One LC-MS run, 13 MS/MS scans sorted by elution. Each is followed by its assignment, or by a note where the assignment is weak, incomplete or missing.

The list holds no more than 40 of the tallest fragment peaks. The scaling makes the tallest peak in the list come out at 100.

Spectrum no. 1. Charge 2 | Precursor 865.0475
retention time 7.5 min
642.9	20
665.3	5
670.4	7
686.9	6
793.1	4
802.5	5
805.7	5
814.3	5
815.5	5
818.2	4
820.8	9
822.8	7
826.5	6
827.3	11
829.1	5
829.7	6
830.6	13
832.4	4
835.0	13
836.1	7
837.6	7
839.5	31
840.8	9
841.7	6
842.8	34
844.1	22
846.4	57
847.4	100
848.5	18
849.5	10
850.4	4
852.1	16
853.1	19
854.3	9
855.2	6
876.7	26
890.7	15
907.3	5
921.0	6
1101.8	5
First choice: unassigned

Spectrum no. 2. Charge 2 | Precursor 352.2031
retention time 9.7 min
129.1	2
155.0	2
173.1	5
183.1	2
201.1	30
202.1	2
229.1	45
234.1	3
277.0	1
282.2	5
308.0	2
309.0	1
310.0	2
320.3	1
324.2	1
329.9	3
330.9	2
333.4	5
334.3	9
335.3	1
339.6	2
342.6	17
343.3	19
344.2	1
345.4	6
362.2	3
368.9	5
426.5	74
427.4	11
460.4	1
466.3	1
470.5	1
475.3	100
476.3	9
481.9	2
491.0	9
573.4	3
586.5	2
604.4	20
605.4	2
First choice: unknown

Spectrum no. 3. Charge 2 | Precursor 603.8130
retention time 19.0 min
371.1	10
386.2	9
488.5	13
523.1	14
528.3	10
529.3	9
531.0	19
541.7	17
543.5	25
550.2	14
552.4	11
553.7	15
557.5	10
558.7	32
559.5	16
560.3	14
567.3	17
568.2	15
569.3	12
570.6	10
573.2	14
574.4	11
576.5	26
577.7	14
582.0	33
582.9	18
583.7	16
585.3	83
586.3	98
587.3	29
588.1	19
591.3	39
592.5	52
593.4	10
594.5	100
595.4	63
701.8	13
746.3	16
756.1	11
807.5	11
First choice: no confident match

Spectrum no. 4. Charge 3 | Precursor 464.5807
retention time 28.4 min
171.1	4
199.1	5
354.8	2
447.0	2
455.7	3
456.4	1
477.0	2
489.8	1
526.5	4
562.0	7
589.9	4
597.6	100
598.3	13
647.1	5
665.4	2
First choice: VVAAVEEERFSR, 0.90
Explained peaks: 199.1 b2; 526.5 y8++; 562.0 y9++; 597.6 y10++; 647.1 y11++

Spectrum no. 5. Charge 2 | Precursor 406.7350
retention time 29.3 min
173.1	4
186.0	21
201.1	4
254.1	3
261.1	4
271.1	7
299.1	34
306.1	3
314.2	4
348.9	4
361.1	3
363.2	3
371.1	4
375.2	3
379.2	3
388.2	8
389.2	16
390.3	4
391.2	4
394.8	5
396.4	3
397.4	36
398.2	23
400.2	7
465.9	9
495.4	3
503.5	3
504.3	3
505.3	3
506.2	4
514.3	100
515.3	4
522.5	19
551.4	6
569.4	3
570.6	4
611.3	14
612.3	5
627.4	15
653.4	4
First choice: ANIPELR, 0.70; or anything else, 0.30
Explained peaks: 186.0 b2; 299.1 b3; 379.2 b4-NH3; 397.4 precursor-H2O++; 400.2 y3-NH3; 514.3 y4; 515.3 y4 13C; 627.4 y5

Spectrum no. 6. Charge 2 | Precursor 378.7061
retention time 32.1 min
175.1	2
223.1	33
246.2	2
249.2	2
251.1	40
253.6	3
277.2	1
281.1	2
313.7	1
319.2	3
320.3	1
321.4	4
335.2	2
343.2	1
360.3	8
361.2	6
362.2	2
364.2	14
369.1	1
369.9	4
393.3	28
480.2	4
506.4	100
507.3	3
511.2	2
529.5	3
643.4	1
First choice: unknown

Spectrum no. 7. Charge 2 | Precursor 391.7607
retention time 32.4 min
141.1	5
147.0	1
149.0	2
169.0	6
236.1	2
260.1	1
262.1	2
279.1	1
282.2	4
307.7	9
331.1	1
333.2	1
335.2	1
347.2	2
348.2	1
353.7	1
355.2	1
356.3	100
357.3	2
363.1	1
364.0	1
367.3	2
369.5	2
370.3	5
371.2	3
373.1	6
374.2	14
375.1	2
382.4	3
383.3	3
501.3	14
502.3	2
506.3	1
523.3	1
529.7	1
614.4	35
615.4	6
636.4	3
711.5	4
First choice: APLIQIK, 0.90
Explained peaks: 141.1 a2; 169.0 b2; 282.2 b3; 307.7 y5++; 356.3 y6++; 370.3 y3-H2O; 501.3 y4; 502.3 y4 13C; 614.4 y5; 615.4 y5 13C; 636.4 b6; 711.5 y6

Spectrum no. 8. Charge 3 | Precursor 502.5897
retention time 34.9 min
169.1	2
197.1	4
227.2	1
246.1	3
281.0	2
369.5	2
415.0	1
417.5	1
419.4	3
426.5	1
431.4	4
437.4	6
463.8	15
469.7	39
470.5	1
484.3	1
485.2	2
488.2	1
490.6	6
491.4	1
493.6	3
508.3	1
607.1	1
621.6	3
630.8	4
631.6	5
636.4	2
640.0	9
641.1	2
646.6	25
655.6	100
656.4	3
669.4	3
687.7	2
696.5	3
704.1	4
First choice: VPPAYAHTPYFSR, 0.30; or anything else, 0.70
Explained peaks: 169.1 a2; 197.1 b2; 419.4 b8++; 463.8 y12-H2O+++; 469.7 y12+++; 646.6 y11-H2O++; 655.6 y11++; 669.4 y5; 704.1 y12++

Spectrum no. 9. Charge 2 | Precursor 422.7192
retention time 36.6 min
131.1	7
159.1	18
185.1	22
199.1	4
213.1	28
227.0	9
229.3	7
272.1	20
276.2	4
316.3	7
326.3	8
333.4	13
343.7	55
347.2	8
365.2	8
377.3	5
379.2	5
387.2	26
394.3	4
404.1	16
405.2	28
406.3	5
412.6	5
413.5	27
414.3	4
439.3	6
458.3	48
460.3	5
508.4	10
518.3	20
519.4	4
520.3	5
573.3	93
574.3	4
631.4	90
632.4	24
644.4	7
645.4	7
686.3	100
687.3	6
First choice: SAIDPWR, 0.80; or anything else, 0.20
Explained peaks: 131.1 a2; 272.1 b3; 343.7 y5++; 379.2 y6++; 387.2 b4; 413.5 precursor-H2O++; 458.3 y3; 573.3 y4; 574.3 y4 13C; 686.3 y5; 687.3 y5 13C

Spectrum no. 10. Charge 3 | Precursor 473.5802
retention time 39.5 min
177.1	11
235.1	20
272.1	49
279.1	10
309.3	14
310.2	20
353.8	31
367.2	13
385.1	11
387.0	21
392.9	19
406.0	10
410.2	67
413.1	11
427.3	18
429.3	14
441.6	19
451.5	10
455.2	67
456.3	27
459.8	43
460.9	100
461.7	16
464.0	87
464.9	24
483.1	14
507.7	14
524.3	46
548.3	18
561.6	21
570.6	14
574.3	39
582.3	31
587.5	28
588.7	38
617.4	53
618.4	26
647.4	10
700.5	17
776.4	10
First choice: EIEEVLYRDPR, 0.99
Explained peaks: 272.1 y2; 353.8 y5++; 410.2 y6++; 459.8 y7++; 483.1 b4-H2O; 507.7 b8-H2O++; 524.3 y8++; 574.3 b9++; 588.7 y9++

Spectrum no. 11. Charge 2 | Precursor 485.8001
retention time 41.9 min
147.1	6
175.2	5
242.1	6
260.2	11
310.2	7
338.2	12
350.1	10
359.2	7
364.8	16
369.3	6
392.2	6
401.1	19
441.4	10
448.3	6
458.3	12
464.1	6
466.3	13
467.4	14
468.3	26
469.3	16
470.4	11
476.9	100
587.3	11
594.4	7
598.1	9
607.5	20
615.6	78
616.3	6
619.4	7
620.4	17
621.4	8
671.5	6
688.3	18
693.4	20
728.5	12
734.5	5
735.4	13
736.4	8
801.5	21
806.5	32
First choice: ELIQQVLK, 0.95
Explained peaks: 147.1 y1; 242.1 y2-H2O; 260.2 y2; 338.2 b3-H2O; 359.2 y3; 364.8 y6++; 466.3 b4-H2O; 467.4 b4-NH3; 476.9 precursor-H2O++; 594.4 b5-H2O; 615.6 y5; 693.4 b6-H2O; 728.5 y6; 806.5 b7-H2O

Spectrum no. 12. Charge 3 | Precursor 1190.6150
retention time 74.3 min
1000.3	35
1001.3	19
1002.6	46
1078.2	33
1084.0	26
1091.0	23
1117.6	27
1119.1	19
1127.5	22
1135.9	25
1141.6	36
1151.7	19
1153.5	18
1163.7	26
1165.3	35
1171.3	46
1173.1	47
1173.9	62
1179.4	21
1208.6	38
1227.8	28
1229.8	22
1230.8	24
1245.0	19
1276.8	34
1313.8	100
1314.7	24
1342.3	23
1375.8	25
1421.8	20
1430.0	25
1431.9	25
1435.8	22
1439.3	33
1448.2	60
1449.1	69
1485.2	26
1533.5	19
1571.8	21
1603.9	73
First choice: unknown

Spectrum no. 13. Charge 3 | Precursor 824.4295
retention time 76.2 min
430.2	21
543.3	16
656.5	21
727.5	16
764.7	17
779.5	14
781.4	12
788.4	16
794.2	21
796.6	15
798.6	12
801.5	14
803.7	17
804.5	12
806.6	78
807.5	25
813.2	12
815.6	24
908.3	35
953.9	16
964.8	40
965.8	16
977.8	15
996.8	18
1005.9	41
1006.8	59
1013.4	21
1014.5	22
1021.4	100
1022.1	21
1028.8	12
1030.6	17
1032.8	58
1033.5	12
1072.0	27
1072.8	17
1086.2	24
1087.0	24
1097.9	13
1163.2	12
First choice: none found

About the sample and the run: Recorded for this sample: run type: fraction series; organism: Methanosaeta and Candidatus Velamenicoccus archaeovorus (enrichment culture); material: cells; medium: methanogenic medium with limonene as carbon source; extract: 10 000 S pellet (10kS cells); fraction: gel slice 01. Cleavage enzyme: trypsin. Recorded with CID fragmentation (instrument: LTQ Orbitrap Velos). Expect fragment mass errors of up to 0.5 m/z.